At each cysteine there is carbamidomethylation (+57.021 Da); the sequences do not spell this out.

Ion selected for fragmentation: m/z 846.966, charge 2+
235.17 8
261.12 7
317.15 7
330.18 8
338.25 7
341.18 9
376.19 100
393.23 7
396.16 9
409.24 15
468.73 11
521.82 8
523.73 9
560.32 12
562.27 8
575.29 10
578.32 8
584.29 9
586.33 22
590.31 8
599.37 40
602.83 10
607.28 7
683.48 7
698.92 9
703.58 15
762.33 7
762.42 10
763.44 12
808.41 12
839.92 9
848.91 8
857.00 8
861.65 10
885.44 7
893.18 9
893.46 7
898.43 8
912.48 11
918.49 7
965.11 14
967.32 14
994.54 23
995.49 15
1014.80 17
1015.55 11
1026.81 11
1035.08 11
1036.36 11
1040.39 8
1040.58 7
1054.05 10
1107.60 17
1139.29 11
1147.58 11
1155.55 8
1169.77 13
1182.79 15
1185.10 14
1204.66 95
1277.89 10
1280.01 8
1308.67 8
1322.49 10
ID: LFDLPITMYPELIK [fairly high, 90%]
Calculated mass: 1691.9208 Da | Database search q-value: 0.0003 | Order not shown by the fragments: L1-D3, I6-T7, M8-Y9, P10-K14
Fragment annotation: 599.37 y5+ | 893.46 y7+ | 1107.60 y9+ | 1204.66 y10+ | 602.83 y10++ | 376.19 b3+ | 586.33 b5+ | 396.16 internal TMY

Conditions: Species: Mus musculus. Recorded for this sample: material: sperm from caudal epididymis; time: 8 weeks old; multiplexed genotypes: Tmem232 knockout and wild type. Enzymatic digestion was performed using trypsin. The measurements were made on timsTOF Pro. Where isotope peaks gave a fragment's charge, it was converted to its singly charged m/z.